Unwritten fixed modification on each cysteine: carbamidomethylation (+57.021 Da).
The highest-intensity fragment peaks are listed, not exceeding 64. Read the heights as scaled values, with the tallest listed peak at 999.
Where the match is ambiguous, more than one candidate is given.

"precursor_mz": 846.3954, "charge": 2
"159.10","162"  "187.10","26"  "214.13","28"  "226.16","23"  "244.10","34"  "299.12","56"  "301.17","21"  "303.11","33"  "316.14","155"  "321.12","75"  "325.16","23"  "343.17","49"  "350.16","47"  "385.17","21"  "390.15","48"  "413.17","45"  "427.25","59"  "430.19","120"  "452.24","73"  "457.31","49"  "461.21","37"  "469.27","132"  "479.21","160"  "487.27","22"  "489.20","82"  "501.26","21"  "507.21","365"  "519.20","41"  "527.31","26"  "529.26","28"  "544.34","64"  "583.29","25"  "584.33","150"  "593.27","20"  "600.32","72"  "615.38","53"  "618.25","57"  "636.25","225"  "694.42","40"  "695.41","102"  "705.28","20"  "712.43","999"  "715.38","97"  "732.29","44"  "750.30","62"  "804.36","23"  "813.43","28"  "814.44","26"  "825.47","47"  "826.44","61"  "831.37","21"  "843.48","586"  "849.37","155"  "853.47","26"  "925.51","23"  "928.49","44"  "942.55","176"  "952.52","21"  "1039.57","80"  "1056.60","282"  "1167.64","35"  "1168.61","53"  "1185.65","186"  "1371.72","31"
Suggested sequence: [Formyl]-EYWENVMPASGRPK, 0.90
PTMs: formylation on the N-terminus; Precursor error: -0.6 ppm; Matched intensity: 76%; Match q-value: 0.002; Neutral mass: 1690.776 Da
Peak labels:
159.10 immonium W
226.16 y2-H2O
244.10 y2
303.11 b2-H2O
321.12 b2
457.31 y4
479.21 a3
489.20 b3-H2O
507.21 b3
527.31 y5-NH3
544.34 y5
584.33 y11-H2O(2+)
615.38 y6
618.25 b4-H2O
636.25 b4
694.42 y7-H2O
695.41 y7-NH3
712.43 y7
732.29 b5-H2O
750.30 b5
825.47 y8-H2O
826.44 y8-NH3
831.37 b6-H2O
843.48 y8
849.37 b6
925.51 y9-NH3
942.55 y9
1039.57 y10-NH3
1056.60 y10
1167.64 y11-H2O
1168.61 y11-NH3
1185.65 y11
1371.72 y12

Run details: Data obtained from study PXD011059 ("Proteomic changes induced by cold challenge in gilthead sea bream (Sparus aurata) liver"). Biological source: Sparus aurata. Proteins were proteolysed with trypsin. Instrument for these spectra: Q-Tof Ultima. MS2 resolution: low (0.5 m/z tolerance).